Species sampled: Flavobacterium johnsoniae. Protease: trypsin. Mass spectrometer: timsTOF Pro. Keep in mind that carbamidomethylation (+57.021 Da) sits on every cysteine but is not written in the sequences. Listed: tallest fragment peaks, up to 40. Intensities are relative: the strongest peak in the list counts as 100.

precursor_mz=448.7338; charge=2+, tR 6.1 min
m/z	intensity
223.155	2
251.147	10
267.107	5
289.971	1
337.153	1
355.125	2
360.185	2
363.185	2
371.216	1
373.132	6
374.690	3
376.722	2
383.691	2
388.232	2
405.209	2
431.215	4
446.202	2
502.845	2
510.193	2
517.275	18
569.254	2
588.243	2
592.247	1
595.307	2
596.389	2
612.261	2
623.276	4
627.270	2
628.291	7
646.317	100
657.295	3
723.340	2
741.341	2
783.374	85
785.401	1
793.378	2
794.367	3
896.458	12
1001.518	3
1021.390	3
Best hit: LHEENVR
Assignment confidence: 0.99
Could also be: nothing close
Calculated mass: 895.4512 Da; Precursor error: +2.1 ppm; Explained intensity: 78%; Cleavages seen: 5 of 6; Order taken from the database: V6-R7
Assigned peaks: a2 (223.155), b2 (251.147), HE internal (267.107), y3 (388.232), HEEN internal (510.193), y4 (517.275), b5 (623.276), y5 (646.317), y6 (783.374), prec (896.458)